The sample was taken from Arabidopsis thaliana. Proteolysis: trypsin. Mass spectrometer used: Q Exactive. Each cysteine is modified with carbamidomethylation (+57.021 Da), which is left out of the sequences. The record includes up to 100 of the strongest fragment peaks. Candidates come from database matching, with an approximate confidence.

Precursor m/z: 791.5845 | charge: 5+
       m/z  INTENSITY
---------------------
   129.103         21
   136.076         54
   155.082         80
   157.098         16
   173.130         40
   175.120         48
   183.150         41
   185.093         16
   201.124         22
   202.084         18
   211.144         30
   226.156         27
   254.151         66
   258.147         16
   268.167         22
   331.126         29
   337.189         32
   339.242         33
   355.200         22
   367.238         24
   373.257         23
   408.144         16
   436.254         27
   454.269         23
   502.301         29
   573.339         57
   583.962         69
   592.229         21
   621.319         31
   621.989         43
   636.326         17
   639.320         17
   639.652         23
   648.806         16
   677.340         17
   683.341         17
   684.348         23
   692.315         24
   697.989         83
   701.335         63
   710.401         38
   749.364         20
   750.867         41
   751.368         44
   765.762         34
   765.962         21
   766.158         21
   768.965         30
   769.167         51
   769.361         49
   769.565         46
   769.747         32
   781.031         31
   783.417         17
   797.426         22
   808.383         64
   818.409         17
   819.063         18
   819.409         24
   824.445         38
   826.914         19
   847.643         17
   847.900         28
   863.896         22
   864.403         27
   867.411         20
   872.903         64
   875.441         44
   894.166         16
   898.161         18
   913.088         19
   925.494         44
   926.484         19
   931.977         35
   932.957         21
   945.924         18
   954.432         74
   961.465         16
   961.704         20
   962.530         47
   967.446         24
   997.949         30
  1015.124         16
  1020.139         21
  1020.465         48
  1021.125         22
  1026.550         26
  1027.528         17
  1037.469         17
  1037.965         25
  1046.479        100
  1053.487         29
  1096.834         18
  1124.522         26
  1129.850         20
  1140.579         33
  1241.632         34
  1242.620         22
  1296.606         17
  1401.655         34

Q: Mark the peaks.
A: 175.120 y1+ +R | 373.257 y3+ +VV | 502.301 y4+ +E | 573.339 y5+ +A | 710.401 y6+ +H | 824.445 y7+ +N | 925.494 y8+ +T | 1026.550 y9+ +T | 1140.579 y10+ +N | 1241.632 y11+ +T | 621.319 y11++ | 1401.655 y12+ +C | 701.335 y12++ | 750.867 y13++ +V | 808.383 y14++ +D | 872.903 y15++ +E | 954.432 y16++ +Y | 997.949 y17++ +S | 1046.479 y18++ +P | 697.989 y18+++ | 867.411 y23+++ | 913.088 y24+++ +H | 1020.139 y27+++ +GYT | 1129.850 y30+++ +TEV | 768.965 y35^5 | 211.144 b2+ +IP | 268.167 b3+ +G | 367.238 b4+ +V | 931.977 b18++ | 863.896 y15-H2O++ | 864.403 y15-NH3++ | 945.924 y16-NH3++ | 1037.469 y18-H2O++ | 1037.965 y18-NH3++ | 797.426 b16-H2O++ | 183.150 a2+ | 339.242 a4+ | 129.103 int. GV-CO | 155.082 int. PG | 157.098 int. GV | 173.130 int. VT-CO | 185.093 int. PS | 201.124 int. VT | 254.151 int. PGV | 258.147 int. GVT | 355.200 int. PGVT | 408.144 int. YED | 454.269 int. PGVTV | 592.229 int. PSYED | 136.076 immonium Y | 751.368 y13++ isotope | 769.167 y35^5 isotope | 769.361 y35^5 2nd isotope | 769.565 y35^5 3rd isotope | 1020.465 y27+++ isotope

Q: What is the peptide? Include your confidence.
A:
- IPGVTVTEVGYTHGISHNPSYEDVCTNTTNHAEVVR, 0.99